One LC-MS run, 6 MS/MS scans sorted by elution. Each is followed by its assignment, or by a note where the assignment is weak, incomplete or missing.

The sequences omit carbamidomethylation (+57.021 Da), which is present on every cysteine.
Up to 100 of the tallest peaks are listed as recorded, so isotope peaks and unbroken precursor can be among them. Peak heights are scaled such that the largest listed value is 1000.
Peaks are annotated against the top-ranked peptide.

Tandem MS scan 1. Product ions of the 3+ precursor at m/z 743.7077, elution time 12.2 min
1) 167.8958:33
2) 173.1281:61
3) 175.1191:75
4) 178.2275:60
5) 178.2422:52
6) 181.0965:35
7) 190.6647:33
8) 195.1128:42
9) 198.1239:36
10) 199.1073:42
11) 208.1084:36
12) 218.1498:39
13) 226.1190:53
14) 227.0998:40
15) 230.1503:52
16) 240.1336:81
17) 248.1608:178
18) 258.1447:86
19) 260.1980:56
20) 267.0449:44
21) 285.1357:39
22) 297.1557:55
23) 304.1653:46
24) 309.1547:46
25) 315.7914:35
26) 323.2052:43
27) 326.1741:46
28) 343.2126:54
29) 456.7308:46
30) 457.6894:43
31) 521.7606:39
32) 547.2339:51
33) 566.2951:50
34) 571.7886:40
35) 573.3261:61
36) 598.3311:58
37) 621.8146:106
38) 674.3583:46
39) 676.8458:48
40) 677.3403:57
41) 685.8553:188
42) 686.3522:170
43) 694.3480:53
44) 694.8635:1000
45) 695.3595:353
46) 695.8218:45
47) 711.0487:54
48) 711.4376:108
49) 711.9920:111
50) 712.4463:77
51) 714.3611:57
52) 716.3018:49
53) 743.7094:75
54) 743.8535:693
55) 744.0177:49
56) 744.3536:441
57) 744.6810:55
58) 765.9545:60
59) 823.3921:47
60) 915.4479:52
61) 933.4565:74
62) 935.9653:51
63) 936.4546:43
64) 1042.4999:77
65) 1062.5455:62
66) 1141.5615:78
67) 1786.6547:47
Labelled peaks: no ion series assigned
Sequence: unassigned

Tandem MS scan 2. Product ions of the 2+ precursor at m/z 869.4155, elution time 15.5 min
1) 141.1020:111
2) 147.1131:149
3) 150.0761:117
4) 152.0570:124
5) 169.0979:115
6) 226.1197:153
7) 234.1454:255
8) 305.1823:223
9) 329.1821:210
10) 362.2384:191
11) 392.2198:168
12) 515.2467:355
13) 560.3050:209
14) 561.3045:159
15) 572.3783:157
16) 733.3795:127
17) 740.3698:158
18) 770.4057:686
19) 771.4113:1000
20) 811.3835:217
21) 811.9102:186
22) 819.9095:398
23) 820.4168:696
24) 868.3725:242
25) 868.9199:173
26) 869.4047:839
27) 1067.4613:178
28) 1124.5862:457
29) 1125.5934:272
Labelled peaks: no ion series assigned
Sequence: no reliable match

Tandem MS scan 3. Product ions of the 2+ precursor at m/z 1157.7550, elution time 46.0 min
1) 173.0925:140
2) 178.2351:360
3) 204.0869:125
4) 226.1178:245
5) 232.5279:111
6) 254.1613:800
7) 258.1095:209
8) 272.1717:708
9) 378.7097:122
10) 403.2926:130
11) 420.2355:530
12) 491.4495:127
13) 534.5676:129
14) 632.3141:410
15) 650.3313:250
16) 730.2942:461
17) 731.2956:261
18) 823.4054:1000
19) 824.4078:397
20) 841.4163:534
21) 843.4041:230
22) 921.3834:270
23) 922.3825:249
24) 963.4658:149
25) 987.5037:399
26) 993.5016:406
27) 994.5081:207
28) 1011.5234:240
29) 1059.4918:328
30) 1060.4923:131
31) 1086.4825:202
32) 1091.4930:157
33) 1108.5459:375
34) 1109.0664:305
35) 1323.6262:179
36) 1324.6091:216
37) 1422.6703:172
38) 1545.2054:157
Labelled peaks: no ion series assigned
Sequence: unassigned

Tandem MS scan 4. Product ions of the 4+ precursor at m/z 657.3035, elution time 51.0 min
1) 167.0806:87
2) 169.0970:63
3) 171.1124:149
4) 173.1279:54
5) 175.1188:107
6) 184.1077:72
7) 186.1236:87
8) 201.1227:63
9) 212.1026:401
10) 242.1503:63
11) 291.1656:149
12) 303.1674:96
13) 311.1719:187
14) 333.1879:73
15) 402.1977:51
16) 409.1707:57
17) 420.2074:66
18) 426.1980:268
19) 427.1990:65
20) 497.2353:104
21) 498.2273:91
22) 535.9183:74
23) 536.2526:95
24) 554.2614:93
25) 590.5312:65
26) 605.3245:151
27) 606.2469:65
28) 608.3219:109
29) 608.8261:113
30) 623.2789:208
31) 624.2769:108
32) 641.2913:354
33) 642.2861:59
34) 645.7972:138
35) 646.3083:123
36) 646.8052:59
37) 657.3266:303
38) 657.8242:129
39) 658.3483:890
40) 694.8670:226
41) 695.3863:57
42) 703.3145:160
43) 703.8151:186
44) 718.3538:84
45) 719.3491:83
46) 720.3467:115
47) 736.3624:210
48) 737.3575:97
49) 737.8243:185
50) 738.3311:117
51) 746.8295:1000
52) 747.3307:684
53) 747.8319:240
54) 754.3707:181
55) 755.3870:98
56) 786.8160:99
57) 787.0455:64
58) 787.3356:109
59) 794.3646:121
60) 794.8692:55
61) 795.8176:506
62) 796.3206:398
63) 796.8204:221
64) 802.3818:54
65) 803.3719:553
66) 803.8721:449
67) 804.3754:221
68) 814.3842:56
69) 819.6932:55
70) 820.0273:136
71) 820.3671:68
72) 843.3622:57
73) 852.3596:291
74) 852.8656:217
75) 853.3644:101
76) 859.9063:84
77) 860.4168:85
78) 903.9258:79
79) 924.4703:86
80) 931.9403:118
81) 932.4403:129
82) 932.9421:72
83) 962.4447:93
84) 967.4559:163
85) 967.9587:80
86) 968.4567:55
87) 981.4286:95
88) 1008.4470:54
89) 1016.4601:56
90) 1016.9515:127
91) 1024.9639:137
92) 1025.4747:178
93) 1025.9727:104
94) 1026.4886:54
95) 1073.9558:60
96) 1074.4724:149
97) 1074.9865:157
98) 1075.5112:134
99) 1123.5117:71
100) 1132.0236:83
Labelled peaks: no ion series assigned
Sequence: unidentified

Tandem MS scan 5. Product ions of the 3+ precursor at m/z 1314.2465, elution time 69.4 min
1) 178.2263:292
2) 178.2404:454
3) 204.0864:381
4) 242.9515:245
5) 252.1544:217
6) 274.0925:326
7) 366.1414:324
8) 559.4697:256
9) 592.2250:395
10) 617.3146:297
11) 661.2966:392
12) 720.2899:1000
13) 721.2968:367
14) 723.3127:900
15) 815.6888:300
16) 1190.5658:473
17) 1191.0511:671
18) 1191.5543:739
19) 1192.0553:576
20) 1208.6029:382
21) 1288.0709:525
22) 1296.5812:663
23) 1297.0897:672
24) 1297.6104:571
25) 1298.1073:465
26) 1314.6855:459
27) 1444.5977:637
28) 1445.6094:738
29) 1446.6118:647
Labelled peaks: no ion series assigned
Sequence: not identified

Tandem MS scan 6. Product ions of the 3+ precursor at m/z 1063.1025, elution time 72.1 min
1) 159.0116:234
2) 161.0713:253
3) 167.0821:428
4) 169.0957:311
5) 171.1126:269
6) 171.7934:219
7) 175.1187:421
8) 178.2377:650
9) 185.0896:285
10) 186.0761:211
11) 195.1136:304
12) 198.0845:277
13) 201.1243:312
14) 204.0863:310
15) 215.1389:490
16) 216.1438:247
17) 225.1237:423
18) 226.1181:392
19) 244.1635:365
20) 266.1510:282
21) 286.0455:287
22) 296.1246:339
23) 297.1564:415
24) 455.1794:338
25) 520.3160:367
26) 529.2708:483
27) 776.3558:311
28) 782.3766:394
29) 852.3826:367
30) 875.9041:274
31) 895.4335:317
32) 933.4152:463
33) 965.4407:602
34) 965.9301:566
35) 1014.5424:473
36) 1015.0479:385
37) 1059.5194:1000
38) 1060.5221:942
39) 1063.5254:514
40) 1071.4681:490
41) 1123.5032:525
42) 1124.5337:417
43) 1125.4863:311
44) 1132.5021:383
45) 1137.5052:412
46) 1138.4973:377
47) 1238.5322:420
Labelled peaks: no ion series assigned
Sequence: no confident match

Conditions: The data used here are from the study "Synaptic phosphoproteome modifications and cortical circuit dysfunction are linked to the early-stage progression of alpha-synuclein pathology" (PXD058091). Sample from Mus musculus. The sample: strain: C57; material: sensorimotor cortex homogenate; treatment: monomeric alpha-synuclein (control); time: 3 months post-injection; extract: phosphopeptide enrichment (PolyMAC). Enzyme used for proteolysis: trypsin. The measurements used Orbitrap Fusion Lumos as the mass spectrometer and HCD for fragmentation.